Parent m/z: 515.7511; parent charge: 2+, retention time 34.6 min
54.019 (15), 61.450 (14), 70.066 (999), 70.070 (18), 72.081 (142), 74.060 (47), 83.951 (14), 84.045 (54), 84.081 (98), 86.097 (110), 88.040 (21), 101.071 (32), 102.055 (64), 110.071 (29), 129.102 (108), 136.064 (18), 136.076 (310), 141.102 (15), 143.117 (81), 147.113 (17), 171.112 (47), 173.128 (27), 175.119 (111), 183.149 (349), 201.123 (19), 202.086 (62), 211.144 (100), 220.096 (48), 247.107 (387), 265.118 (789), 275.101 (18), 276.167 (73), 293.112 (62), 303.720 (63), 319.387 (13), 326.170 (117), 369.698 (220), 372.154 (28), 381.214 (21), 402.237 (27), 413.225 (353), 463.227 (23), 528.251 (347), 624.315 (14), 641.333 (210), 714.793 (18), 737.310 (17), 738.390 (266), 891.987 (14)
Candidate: EYPLDHTR
Estimated confidence: very strong
Could also be: none in contention
Calculated mass: 1029.4880 Da
Precursor mass error: -0.3 ppm
Matched intensity: 78%
Fragment annotation: 70.066 -> imm(P), 265.118 -> a2, 413.225 -> y3, 183.149 -> internal-PL-CO, 528.251 -> y4, 136.076 -> imm(Y), 738.390 -> y6, 369.698 -> y6++, 641.333 -> y5, 326.170 -> internal-PLD, 175.119 -> y1, 86.097 -> imm(L/I), 211.144 -> internal-PL, 276.167 -> y2, 102.055 -> a1, 293.112 -> b2, 84.045 -> imm(E-H2O), 74.060 -> imm(T), 110.071 -> imm(H), 372.154 -> b3-H2O, 463.227 -> internal-PLDH, 88.040 -> imm(D), 275.101 -> b2-H2O, 624.315 -> y5-NH3

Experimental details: The sample was taken from Fructobacillus tropaeoli. Recorded for this sample: strain: CRL 2034; material: cell-free extract; medium: MRSf; time: 24 h growth; extract: size-exclusion chromatography selenium peak fraction, trypsin digest. Proteins were digested with trypsin. The instrument in this experiment was Q Exactive HF; ions were fragmented by HCD.